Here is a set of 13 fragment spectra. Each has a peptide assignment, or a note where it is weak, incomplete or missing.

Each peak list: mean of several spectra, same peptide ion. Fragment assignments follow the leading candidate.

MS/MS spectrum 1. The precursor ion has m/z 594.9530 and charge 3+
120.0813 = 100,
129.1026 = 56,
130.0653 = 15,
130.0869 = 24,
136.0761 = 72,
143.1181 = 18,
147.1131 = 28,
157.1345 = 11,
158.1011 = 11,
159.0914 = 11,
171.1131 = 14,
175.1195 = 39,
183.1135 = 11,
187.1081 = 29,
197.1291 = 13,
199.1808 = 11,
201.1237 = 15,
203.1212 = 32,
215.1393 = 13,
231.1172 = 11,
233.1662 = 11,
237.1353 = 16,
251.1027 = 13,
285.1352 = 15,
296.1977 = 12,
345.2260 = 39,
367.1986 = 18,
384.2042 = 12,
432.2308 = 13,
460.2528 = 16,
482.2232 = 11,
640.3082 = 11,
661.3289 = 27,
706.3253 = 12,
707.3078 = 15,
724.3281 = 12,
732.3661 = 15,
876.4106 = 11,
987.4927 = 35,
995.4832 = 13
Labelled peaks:
120.0813 → immonium F
129.1026 → y1-H2O
130.0869 → y1-NH3
136.0761 → immonium Y
147.1131 → y1
367.1986 → y3
384.2042 → int FVH
482.2232 → y4
640.3082 → y11++
707.3078 → y6-NH3
724.3281 → y6
995.4832 → y9
Plausible peptides:
#1 [Carbamyl]-DVFVHFSAIQNDGYK (confidence 0.90)

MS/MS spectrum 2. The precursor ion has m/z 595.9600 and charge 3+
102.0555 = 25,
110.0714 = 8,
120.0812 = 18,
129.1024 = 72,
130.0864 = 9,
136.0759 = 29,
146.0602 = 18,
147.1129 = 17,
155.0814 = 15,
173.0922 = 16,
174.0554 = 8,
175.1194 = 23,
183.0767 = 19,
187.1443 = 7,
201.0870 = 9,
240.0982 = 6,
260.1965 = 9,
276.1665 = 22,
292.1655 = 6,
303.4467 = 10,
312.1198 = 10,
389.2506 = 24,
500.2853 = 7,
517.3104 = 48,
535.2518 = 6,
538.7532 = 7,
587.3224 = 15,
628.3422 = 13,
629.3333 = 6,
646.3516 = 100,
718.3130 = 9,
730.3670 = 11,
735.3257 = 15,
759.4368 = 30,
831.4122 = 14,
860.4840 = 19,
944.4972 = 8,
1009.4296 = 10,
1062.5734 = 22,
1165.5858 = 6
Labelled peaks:
102.0555 → a1
136.0759 → immonium Y
173.0922 → a2
175.1194 → y1
183.0767 → b2-H2O
201.0870 → b2
276.1665 → y2
292.1655 → int YK
312.1198 → b3-H2O
389.2506 → y3
500.2853 → y4-NH3
517.3104 → y4
535.2518 → int KDW[Trp->Kynurenin]T
628.3422 → y5-H2O
646.3516 → y5
759.4368 → y6
860.4840 → y7
1009.4296 → b8-H2O
1165.5858 → y9
Plausible peptides:
#1 EAEYKDW[Trp->Kynurenin]TIEQITR (confidence 0.99)

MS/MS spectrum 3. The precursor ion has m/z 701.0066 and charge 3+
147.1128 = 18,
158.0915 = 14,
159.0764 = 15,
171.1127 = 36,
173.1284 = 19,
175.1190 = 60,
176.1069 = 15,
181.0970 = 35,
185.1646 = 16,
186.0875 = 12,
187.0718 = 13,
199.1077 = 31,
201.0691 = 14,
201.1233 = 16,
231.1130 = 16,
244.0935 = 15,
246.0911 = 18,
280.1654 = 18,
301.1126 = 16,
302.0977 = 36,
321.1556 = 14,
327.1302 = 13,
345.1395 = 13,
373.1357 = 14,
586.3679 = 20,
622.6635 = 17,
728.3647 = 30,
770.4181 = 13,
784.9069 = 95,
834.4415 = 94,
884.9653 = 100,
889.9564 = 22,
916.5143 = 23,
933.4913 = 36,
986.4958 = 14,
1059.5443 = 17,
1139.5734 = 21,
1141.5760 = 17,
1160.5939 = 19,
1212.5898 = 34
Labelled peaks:
158.0915 → y1-H2O
159.0764 → y1-NH3
176.1069 → y1
246.0911 → b2
770.4181 → y6-H2O
889.9564 → b16-H2O++
986.4958 → y8-NH3
Plausible peptides:
#1 MNELMALHTGQSLEQIER[Deamidated] (confidence 0.50)
#2 MN[Deamidated]ELMALHTGQSLEQIER (confidence 0.10)

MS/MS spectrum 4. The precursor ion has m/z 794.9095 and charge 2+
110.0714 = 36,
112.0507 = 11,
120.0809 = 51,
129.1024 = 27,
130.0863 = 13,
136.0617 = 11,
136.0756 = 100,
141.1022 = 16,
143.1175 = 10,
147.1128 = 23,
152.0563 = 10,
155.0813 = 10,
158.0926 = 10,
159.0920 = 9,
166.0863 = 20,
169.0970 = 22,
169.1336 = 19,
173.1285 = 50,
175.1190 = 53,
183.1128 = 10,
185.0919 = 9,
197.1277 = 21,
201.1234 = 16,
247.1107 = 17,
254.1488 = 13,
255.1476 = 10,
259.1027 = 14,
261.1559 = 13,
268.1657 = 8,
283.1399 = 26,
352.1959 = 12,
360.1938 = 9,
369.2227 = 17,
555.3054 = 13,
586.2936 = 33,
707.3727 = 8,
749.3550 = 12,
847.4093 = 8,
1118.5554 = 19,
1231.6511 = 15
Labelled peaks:
136.0756 → immonium Y
158.0926 → y1-NH3
159.0920 → immonium W
175.1190 → y1
255.1476 → y2-NH3
259.1027 → b3
352.1959 → y3-NH3
369.2227 → y3
555.3054 → y4
847.4093 → y6
1118.5554 → y9
1231.6511 → y10
Plausible peptides:
#1 GSNVLGTIYEWPPR (confidence 0.99)

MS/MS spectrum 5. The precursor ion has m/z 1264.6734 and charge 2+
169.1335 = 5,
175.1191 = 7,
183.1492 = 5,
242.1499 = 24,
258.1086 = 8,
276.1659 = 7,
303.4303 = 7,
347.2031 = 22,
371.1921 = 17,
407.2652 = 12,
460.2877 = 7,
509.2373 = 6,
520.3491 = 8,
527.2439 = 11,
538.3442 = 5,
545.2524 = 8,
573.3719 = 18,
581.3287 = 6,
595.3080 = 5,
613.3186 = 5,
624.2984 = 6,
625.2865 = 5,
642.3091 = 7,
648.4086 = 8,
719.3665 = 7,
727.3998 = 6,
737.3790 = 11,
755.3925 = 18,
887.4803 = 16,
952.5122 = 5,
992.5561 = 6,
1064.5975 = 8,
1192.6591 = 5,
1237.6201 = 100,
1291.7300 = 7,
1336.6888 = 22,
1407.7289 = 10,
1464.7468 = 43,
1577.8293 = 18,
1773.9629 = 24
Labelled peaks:
175.1191 → y1
242.1499 → b2
258.1086 → int QE
276.1659 → y2
347.2031 → y3
371.1921 → b3
407.2652 → int PLPV
460.2877 → y4
520.3491 → int PLPVL
527.2439 → b5-H2O
545.2524 → b5
573.3719 → y5
624.2984 → b6-H2O
625.2865 → b6-NH3
642.3091 → b6
727.3998 → a7
737.3790 → b7-H2O
755.3925 → b7
887.4803 → y16++
992.5561 → y18++
1064.5975 → b10
1192.6591 → b12
1237.6201 → y10
1291.7300 → b13
1336.6888 → y11
1407.7289 → y12
1464.7468 → y13
1577.8293 → y14
1773.9629 → y16
Plausible peptides:
#1 LQESSPLPVLGAVPW[Dioxidation]SFDLIATR (confidence 0.99)

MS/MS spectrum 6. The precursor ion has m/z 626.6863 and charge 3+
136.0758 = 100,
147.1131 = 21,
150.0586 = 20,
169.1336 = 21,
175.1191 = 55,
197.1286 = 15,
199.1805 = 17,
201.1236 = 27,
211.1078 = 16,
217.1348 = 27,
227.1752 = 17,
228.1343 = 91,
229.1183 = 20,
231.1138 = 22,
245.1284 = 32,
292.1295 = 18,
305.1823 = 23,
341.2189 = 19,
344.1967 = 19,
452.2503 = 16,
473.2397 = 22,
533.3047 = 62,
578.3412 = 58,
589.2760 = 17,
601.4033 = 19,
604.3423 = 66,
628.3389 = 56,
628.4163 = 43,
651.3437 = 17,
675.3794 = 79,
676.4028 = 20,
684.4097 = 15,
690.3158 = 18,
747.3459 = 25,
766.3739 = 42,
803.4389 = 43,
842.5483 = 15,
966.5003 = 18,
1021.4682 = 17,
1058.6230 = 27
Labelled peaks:
175.1191 → y1
199.1805 → a2
227.1752 → b2
229.1183 → y4-NH3++
628.3389 → y6
966.5003 → y10-H2O
Plausible peptides:
#1 LLLQALQGGGGLEPGLADR (confidence 0.60)

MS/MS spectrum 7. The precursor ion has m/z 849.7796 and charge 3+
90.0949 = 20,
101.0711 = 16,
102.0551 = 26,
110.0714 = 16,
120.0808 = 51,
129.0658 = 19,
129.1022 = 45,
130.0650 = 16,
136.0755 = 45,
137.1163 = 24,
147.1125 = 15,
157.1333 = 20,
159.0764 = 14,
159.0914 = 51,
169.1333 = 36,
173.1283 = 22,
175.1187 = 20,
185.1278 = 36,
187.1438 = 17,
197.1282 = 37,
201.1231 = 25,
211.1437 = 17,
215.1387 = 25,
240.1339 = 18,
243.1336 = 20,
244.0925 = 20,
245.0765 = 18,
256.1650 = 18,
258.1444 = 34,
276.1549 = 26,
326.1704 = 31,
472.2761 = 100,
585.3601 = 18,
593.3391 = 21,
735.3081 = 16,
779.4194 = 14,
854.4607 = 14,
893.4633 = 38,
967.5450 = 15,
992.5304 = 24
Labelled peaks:
101.0711 → immonium Q
102.0551 → immonium E
110.0714 → immonium H
129.1022 → y1-H2O
147.1125 → y1
157.1333 → a2
159.0914 → immonium W
169.1333 → int PV-CO
185.1278 → b2
187.1438 → int TL-CO
197.1282 → int PV
211.1437 → int LP
215.1387 → int TL
243.1336 → int EL
244.0925 → int DQ
245.0765 → int DE
258.1444 → y2-H2O
276.1549 → y2
326.1704 → int PVE
472.2761 → y4
585.3601 → y5
593.3391 → b5
779.4194 → b6
893.4633 → b7
992.5304 → b8
Plausible peptides:
#1 AIH[Carbamidomethyl]TLWNVLDELDQAWLPVEK (confidence 0.85)

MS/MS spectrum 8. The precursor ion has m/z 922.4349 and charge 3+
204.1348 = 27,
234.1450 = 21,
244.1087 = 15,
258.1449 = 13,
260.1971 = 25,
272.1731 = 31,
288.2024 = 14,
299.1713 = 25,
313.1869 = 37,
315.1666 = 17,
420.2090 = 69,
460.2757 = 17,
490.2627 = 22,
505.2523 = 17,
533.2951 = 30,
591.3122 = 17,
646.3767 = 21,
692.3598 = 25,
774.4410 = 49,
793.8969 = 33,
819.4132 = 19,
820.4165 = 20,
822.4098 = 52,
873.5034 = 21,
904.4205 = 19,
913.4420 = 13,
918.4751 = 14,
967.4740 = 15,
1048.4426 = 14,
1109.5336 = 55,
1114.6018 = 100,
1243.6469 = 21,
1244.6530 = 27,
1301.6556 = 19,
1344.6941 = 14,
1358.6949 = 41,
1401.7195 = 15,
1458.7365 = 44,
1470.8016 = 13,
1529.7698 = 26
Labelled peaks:
204.1348 → y2
258.1449 → y5-H2O++
315.1666 → y3-H2O
420.2090 → y4
533.2951 → y5
646.3767 → y6
774.4410 → y8
793.8969 → y16++
822.4098 → y17++
873.5034 → y9
1244.6530 → y12
1358.6949 → y14
Plausible peptides:
#1 ATGM[Oxidation]NVNAM[Oxidation]LSGPMGGDQQVGALISEGK (confidence 0.85)

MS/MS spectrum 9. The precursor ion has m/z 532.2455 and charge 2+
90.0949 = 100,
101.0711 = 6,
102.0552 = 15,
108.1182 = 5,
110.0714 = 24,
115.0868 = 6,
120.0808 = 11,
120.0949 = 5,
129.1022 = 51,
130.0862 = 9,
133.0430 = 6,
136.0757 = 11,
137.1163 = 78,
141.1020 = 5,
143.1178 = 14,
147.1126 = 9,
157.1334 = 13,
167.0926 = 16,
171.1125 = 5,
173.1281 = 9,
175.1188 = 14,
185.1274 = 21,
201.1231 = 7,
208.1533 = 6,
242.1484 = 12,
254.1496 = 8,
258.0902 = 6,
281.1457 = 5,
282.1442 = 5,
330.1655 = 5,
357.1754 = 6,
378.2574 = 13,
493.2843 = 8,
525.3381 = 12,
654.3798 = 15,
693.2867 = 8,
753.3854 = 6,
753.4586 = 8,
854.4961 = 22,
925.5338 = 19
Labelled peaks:
102.0552 → immonium E
133.0430 → immonium C(cam)
175.1188 → y1
258.0902 → b2
Plausible peptides:
#1 PC[Carbamidomethyl]SEEGTKR (confidence 0.90)

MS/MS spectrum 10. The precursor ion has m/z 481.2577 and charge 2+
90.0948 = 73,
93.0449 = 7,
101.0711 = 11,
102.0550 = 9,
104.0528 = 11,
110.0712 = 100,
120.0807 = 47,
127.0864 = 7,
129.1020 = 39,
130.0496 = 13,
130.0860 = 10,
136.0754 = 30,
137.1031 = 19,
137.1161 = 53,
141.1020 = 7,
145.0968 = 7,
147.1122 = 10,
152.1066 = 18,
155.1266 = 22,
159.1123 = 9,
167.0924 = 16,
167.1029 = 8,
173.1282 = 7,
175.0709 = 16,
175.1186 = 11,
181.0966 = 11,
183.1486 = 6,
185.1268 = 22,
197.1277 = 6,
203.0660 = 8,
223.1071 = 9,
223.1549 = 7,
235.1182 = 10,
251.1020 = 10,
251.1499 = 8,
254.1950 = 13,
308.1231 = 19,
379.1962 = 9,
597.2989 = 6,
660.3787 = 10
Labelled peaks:
136.0754 → immonium Y
137.1161 → y1-H2O
155.1266 → y1
175.0709 → a2
197.1277 → y4-NH3++
203.0660 → b2
254.1950 → y2
660.3787 → y6
Plausible peptides:
#1 DSVSYGVVK[Label:13C(6)15N(2)] (confidence 0.90)

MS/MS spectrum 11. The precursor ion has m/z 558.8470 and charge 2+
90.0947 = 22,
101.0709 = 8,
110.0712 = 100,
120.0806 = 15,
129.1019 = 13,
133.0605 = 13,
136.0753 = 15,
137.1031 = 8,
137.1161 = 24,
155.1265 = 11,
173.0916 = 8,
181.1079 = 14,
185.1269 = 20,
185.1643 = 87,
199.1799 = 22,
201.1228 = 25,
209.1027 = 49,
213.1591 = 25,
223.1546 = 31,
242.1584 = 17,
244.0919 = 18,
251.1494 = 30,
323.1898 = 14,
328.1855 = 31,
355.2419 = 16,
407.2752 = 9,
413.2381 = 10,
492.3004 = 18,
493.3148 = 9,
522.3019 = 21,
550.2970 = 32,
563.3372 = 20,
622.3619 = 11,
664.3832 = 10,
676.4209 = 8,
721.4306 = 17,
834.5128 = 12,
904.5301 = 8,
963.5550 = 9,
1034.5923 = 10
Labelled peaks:
110.0712 → immonium H
137.1161 → y1-H2O
155.1265 → y1
181.1079 → int AH-CO
185.1269 → int IA
185.1643 → a2
201.1228 → int IS
209.1027 → int AH
213.1591 → b2
223.1546 → int HI-CO
242.1584 → y2
251.1494 → int HI
328.1855 → b3
355.2419 → y3
413.2381 → int DLIA
492.3004 → y4
563.3372 → y5
676.4209 → y6
904.5301 → y8
Plausible peptides:
#1 VLDLIAHISK[Label:13C(6)15N(2)] (confidence 0.99)

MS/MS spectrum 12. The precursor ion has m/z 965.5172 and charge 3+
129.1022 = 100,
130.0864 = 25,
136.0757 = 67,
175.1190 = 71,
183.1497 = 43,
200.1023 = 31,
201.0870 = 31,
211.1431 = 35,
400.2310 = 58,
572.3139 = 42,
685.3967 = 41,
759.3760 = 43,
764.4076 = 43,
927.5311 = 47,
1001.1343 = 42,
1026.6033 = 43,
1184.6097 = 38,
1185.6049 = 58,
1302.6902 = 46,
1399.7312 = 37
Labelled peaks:
136.0757 → immonium Y
175.1190 → y1
183.1497 → int PL-CO
211.1431 → int PL
400.2310 → y4
572.3139 → y6
685.3967 → y7
759.3760 → b6
927.5311 → y9
1026.6033 → y10
1184.6097 → b10
1399.7312 → y14
Plausible peptides:
#1 VDRQPYPLSQPLTSGQTVEIITAPGAR (confidence 0.90)

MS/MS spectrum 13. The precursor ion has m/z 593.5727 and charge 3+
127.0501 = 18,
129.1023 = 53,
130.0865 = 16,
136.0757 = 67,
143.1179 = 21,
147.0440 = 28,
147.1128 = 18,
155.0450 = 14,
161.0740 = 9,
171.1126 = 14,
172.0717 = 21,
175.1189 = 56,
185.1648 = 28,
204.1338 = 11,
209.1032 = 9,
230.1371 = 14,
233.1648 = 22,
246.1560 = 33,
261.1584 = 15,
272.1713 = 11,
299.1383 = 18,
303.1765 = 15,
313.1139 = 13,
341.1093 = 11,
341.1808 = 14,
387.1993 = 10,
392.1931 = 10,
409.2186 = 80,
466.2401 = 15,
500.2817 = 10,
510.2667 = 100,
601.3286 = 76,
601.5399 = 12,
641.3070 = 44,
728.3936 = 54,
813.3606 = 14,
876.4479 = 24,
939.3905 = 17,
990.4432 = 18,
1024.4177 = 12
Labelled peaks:
136.0757 → immonium Y
155.0450 → b2-NH3
172.0717 → b2
175.1189 → y1
246.1560 → y2
341.1093 → b4-NH3
392.1931 → y3-NH3
409.2186 → y3
510.2667 → y4
Plausible peptides:
#1 GNGENSYGGNGDM[Oxidation]TYAR (confidence 0.90)

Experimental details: Source species: Escherichia coli. Dissociation method: HCD.